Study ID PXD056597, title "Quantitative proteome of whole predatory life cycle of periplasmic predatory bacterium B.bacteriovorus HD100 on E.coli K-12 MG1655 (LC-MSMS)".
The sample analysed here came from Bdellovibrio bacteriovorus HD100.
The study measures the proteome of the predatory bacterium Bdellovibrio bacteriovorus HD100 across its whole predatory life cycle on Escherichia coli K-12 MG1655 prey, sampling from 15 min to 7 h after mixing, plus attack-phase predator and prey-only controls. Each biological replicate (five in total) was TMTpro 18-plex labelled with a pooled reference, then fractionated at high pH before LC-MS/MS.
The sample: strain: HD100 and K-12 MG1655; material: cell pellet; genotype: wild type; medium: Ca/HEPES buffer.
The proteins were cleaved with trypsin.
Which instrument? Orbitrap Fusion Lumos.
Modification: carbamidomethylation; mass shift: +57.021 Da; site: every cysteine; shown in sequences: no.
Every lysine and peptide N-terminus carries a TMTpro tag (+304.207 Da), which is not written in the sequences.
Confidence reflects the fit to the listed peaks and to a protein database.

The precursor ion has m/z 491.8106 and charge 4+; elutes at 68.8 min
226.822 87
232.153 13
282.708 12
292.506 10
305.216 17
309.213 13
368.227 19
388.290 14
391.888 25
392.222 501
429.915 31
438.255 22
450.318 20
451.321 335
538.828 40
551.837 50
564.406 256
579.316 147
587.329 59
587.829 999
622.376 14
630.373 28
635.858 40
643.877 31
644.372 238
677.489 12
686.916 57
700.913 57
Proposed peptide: RREELADLILK (95%)
Elemental formula: C75[13C]14H156N20[15N]4O24; Matched intensity: 85%; Order not fixed by the main ion series: R1-R2, L5-D7
Matched peaks:
226.822 87 n/a
232.153 13 n/a
282.708 12 y2²⁺
292.506 10 b4³⁺
305.216 17 intact tag
309.213 13 b2²⁺
368.227 19 n/a
388.290 14 n/a
391.888 25 n/a
392.222 501 b7³⁺
429.915 31 b8³⁺
438.255 22 b4²⁺
450.318 20 n/a
451.321 335 y1
538.828 40 n/a
551.837 50 n/a
564.406 256 y2
579.316 147 b7-NH3²⁺
587.329 59 n/a
587.829 999 b7²⁺
622.376 14 n/a
630.373 28 n/a
635.858 40 b8-NH3²⁺
643.877 31 n/a
644.372 238 b8²⁺
677.489 12 y3
686.916 57 n/a
700.913 57 b9²⁺